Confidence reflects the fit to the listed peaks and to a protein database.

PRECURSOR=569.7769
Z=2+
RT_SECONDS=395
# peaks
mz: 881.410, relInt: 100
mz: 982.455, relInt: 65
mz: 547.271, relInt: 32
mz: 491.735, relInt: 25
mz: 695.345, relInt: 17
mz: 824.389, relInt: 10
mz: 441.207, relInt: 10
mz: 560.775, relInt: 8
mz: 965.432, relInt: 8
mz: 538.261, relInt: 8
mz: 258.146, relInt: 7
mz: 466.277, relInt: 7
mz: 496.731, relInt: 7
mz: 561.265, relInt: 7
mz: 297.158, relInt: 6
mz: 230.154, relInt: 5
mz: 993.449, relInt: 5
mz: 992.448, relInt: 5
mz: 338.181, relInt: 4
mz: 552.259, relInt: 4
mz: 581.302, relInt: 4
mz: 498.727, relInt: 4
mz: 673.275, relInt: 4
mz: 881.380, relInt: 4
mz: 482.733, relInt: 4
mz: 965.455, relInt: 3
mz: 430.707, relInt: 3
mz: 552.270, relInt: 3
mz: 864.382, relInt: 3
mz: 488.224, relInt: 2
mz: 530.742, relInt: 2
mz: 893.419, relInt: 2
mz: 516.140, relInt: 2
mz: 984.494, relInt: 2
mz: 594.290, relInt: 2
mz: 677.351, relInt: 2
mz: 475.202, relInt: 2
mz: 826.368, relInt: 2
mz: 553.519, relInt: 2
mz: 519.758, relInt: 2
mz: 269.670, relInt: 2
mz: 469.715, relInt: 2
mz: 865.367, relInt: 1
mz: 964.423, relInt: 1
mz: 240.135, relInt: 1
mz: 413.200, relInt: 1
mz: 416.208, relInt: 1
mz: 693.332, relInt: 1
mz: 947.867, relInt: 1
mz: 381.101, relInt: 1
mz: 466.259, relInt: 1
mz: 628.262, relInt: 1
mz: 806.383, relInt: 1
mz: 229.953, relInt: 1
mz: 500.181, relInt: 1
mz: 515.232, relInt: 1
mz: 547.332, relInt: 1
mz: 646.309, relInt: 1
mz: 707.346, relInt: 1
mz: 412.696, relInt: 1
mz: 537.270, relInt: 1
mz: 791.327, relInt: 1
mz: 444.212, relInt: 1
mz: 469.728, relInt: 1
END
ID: (cam)-VTGENDKYR
Chance of being right: 80%
Ions assigned: 338.181 is y2, 466.277 is y3, 581.302 is y4, 695.345 is y5, 824.389 is y6, 412.696 is y6²⁺, 881.410 is y7, 441.207 is y7²⁺, 982.455 is y8, 491.735 is y8²⁺, 258.146 is b2, 444.212 is b4, 673.275 is b6, 964.423 is b8, 806.383 is y6-H2O, 864.382 is y7-NH3, 965.432 is y8-NH3, 482.733 is y8-H2O²⁺, 240.135 is b2-H2O, 297.158 is b3-H2O, 230.154 is a2, 560.775 is p-H2O²⁺, 561.265 is p-NH3²⁺

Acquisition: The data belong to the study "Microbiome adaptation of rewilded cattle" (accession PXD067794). Sample: Bos taurus. Recorded for this sample: material: feces; setting: rewilded free-ranging herd, forest and coastal foraging; extract: microbial cell protein, in-gel tryptic digest. The enzyme used for digestion was trypsin. Run on timsTOF Pro.